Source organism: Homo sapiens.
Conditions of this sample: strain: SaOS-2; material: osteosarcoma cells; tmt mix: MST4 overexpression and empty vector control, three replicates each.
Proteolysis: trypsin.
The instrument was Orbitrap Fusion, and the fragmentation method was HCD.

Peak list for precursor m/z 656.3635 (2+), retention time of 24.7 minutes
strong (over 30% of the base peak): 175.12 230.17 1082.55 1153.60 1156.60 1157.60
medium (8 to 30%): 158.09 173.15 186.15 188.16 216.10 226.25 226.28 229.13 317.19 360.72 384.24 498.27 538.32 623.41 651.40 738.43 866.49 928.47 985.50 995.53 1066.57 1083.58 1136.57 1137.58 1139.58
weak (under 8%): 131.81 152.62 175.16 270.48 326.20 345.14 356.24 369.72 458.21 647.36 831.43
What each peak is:
mz,ion
175.12,y1+ +R
317.19,y3+ +AA
831.43,y8+
928.47,y9+ +P
985.50,y10+ +G
384.24,b2+ +[TMT6plex]-PG
538.32,b4+ +PG
651.40,b5+ +L
738.43,b6+ +S
866.49,b7+ +Q
995.53,b8+ +E
1066.57,b9+ +A
158.09,y1-NH3+
229.13,y2-NH3+
356.24,a2+
623.41,a5+
647.36,prec-H2O++
230.17,tag ion
Proposed sequence: [TMT6plex]-PGPGLSQEAAR
Confidence: 0.99
Molecular formula: C53[13C]4H95N16[15N]O18 | Monoisotopic mass: 1310.7146 Da | Intensity explained: 46% | Backbone bonds with an ion: 10 of 10 | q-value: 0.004 | Protein: Coiled-coil and C2 domain-containing protein 1A (CC2D1A, Q6P1N0) | Position in protein: 564-574